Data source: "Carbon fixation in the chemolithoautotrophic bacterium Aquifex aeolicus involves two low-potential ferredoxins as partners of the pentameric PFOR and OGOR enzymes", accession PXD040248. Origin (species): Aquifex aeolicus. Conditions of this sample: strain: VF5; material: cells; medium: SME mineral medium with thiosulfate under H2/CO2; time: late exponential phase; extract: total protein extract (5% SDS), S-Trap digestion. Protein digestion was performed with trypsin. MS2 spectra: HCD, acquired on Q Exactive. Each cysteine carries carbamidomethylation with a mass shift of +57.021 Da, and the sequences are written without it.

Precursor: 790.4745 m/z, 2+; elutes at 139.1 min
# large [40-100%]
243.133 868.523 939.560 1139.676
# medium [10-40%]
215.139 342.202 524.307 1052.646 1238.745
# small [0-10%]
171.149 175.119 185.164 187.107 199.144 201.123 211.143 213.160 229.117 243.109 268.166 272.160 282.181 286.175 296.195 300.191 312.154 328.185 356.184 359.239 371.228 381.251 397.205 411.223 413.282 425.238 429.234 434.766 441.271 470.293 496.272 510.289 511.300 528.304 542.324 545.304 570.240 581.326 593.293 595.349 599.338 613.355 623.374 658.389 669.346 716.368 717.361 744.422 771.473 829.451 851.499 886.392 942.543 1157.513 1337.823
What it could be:
1. LEVVSIAPLIGEAIR (confidence 99%)
Molecular formula: C72H126N18O21
Calculated mass: 1578.9345 Da
Mass error: -0.0 ppm
Bond coverage: 11 of 14
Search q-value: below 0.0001
From protein: Ribose-phosphate pyrophosphokinase (prs, O67556)
Position in protein: 284-298
Measured neutral mass: 1578.934 Da
Residues whose order the peaks leave open: L1-E2, G11-E12, A13-I14
Assignments:
y8	868.523
y9	939.560
b2	243.133
y11	1139.676
b3	342.202
y12	1238.745
y10	1052.646
a2	215.139
y5	545.304
b5-H2O	510.289
y13	1337.823
internal VV-CO	171.149
y1	175.119
b4	441.271
b5	528.304
internal IAP	282.181
internal VV	199.144
internal EV	229.117
internal PLIGEA	581.326
y3	359.239
b6-H2O	623.374
y6	658.389
internal SI	201.123
internal VVS-H2O	268.166
internal VVS	286.175
internal VSIA	371.228
internal EVV	328.185
internal PL	211.143
y7	771.473
internal PLIG	381.251
y8^2	434.766
internal VSI	300.191
internal SIA	272.160
internal VS	187.107
y8-NH3	851.499